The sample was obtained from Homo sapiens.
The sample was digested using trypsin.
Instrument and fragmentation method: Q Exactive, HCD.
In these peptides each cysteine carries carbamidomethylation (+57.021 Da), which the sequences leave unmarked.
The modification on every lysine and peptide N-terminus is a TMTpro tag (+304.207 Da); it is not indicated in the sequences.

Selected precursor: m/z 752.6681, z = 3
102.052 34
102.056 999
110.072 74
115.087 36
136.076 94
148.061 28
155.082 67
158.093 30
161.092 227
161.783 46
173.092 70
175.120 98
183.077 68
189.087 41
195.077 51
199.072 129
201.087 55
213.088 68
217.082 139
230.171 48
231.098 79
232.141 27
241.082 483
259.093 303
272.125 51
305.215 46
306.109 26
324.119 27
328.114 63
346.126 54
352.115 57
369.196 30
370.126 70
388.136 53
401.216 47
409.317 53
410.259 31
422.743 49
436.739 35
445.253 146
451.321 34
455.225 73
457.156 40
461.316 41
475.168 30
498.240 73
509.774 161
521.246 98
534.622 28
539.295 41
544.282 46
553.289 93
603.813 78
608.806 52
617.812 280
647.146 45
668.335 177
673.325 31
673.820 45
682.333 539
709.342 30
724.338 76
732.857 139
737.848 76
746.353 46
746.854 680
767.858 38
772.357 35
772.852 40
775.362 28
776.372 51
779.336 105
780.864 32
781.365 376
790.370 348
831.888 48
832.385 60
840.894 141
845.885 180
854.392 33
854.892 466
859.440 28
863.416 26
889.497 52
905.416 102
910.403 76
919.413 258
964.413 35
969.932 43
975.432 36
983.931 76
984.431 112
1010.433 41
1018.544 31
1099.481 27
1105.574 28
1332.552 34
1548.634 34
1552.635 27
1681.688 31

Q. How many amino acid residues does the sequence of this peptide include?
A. The peptide has 16 residues.

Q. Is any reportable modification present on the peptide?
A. No modification to report.

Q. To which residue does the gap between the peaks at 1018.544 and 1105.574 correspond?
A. Difference 87.030, in line with serine (S) (residue mass 87.032).

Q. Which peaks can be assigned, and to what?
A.
mz,ion
102.056,imm. E
110.072,imm. H
136.076,imm. Y
161.092,y(2)
173.092,internal-EA-CO
183.077,internal-EA-H2O
189.087,internal-ES-CO
199.072,internal-ES-H2O
201.087,internal-EA
217.082,internal-ES
231.098,internal-EE-CO
241.082,internal-EE-H2O
259.093,internal-EE
272.125,y(3)-H2O
305.215,tag ion
328.114,internal-ESE-H2O
346.126,internal-ESE
370.126,internal-EEE-H2O
388.136,internal-EEE
436.739,b(4)-NH3^2
445.253,b(4)^2
461.316,b(1)
475.168,internal-ESEE
509.774,b(5)^2
544.282,b(6)-H2O^2
553.289,b(6)^2
608.806,b(7)-H2O^2
617.812,b(7)^2
673.325,b(8)-H2O^2
673.820,b(8)-NH3^2
682.333,b(8)^2
737.848,b(9)-H2O^2
746.854,b(9)^2
781.365,b(10)-H2O^2
790.370,b(10)^2
845.885,b(11)-H2O^2
854.892,b(11)^2
889.497,b(4)
910.403,b(12)-H2O^2
919.413,b(12)^2
983.931,b(13)^2
984.431,b(13)^2 13C
1018.544,b(5)
1105.574,b(6)

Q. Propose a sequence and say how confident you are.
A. RQYHESEEESEEEEAA
Match confidence: 0.99
Also possible: none

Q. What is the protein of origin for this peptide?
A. Probable RNA-binding protein EIF1AD (EIF1AD, Q8N9N8), residues 150 to 165.